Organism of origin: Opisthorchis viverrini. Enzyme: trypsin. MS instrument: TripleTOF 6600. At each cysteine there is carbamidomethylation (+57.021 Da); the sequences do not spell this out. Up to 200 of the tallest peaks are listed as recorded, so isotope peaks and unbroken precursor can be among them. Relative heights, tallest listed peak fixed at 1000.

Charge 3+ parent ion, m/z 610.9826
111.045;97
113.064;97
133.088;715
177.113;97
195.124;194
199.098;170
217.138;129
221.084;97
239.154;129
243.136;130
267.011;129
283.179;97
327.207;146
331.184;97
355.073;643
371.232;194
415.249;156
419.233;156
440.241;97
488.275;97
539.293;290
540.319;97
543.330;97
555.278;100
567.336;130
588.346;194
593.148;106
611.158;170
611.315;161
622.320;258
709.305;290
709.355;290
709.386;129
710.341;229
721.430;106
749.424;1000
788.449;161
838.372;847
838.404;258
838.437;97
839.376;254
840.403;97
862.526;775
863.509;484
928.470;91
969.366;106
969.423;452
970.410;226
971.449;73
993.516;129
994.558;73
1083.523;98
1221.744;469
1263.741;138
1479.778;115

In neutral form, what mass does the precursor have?
Neutral mass: 1829.926 Da; formula: (m/z − 1.00728) × 3.

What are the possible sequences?
RPEGVPLIMESFNWR
Assignment confidence: firm, 99%

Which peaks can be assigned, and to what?
749.424 b7, 838.372 y6, 862.526 b8, 969.423 y7, 539.293 b5, 709.355 y5, 622.320 y4, 839.376 y6 iso1, 993.516 b9, 721.430 a7, 488.275 b9-H2O++, 440.241 b4

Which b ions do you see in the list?
b4, b5, b7, b8 and b9.

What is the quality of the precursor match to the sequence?
The calculated m/z comes out at 610.9822, for an error of +0.7 ppm.